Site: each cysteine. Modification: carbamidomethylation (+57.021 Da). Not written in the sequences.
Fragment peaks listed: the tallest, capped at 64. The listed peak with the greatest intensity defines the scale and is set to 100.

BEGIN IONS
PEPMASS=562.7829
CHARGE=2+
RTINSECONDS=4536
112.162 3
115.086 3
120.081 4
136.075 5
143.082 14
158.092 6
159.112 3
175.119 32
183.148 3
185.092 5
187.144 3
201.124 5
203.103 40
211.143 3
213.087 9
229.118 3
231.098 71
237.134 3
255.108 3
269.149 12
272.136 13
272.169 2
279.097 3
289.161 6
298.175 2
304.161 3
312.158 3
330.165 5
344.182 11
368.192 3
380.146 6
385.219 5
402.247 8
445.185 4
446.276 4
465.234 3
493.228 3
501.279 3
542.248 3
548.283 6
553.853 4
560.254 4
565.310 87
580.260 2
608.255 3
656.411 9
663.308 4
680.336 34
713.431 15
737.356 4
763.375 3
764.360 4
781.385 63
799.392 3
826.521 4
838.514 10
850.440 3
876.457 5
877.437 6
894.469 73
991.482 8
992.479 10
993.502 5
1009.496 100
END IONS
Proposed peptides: unassigned

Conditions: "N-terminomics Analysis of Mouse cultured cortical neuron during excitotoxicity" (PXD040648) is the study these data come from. Sample: Mus musculus. Recorded for this sample: strain: C57BL/6; material: primary cortical neurons (embryonic, 7 days in vitro); medium: neurobasal medium with B27; extract: N-terminal peptide enrichment (TAILS); fraction: fraction 1. Proteins were subjected to digestion with trypsin. Peptides were fragmented with HCD and the spectra were recorded on LTQ Orbitrap.